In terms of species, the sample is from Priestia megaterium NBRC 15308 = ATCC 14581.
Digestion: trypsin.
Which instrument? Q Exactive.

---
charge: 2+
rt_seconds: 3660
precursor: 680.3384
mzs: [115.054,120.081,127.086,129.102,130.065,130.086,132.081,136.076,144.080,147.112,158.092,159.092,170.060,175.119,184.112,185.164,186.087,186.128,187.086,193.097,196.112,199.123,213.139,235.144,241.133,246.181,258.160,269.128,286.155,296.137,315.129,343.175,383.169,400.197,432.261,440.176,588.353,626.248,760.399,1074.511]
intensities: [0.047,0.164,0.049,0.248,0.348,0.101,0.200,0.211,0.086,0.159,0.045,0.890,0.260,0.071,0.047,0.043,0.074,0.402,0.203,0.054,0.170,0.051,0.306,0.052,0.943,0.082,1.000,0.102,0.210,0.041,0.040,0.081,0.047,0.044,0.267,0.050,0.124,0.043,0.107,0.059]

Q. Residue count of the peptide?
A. Residues: 12.

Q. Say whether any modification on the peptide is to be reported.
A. No modifications to list.

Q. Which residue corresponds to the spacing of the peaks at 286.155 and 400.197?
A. They sit 114.042 apart, and that matches asparagine (N) (residue mass 114.043).

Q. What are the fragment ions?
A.
ion	m/z
y1 +K	147.112
y2 +V	246.181
y3 +W	432.261
y5 +GV	588.353
y7 +GD	760.399
y10 +NAE	1074.511
b2 +WV	286.155
b3 +N	400.197
y1-H2O	129.102
y1-NH3	130.086
b3-NH3	383.169
a2	258.160
NA-CO internal	158.092
NA internal	186.087
NAE internal	315.129
GVW internal	343.175
Imm-W	159.092

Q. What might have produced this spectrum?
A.
#1 WVNAEGDGVWVK	high